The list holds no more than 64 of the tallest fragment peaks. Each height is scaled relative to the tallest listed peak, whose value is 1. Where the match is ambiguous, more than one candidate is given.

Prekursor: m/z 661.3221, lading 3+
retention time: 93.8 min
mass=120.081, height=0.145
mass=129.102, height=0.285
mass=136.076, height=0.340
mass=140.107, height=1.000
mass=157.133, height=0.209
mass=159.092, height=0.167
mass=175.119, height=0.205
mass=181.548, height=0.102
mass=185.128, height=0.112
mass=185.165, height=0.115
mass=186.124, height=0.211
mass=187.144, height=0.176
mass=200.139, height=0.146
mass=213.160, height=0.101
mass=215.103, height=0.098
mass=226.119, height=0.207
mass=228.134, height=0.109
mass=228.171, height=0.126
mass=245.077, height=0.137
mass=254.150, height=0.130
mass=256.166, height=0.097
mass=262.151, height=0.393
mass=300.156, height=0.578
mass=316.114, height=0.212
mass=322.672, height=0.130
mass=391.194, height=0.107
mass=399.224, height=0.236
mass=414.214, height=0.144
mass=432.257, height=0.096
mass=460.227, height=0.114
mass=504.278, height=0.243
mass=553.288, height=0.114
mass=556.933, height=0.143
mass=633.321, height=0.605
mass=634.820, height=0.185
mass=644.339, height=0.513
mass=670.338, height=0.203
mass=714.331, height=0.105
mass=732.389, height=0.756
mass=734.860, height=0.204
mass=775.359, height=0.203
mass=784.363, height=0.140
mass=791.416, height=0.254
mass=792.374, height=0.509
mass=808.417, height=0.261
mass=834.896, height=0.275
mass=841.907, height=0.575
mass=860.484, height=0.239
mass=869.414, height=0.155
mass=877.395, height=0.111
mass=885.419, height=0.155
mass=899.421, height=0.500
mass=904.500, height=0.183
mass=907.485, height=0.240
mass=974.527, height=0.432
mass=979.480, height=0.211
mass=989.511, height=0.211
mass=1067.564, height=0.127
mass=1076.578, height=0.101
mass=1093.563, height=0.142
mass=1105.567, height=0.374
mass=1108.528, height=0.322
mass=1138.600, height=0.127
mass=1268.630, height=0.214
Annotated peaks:
732.39 y6
633.32 y5
300.16 b2
841.91 y14++
792.37 y13++
899.42 y15++
974.53 y8
262.15 y2
1105.57 y9
136.08 imm Y
504.28 y4
860.48 y7
399.22 b3
1268.63 y10
316.11 internal DEA
157.13 a1
175.12 y1
734.86 y12++
670.34 y11++
634.82 y10++
245.08 internal DE
228.17 internal KV
553.29 y9++
877.40 b7
391.19 y3
714.33 b6
215.10 internal DV
Call: K[Propionyl]DVDEAYMNKVELESR (likely, 70%); or [Propionyl]-KDVDEAYMNKVELESR (long shot, 20%)
Source protein: Keratin, type II cytoskeletal 8 (KRT8, P05787)
Position in protein: 198-213
Measured neutral mass: 1980.944 Da

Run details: Organisms in this study: Escherichia coli and Homo sapiens. The study tests whether pre-fixing cells with 4% formaldehyde, optionally followed by Triton X-100 permeabilization, preserves cell structure and improves in situ protein labeling and crosslinking for crosslinking mass spectrometry. These runs are monovalent NHS-ester labeling experiments in A549 lung carcinoma cells, comparing live cells with formaldehyde-fixed and fixed plus permeabilized cells, to measure the percent of the proteome labeled. Experimental condition: strain: A549; material: cells; treatment: no fixation; dose: 1 mM labeling reagent; time: 30 min labeling; medium: Ham's F-12K with 10% FBS. Proteins were cut into peptides with trypsin. Fragment spectra were generated by HCD and measured on Orbitrap Eclipse.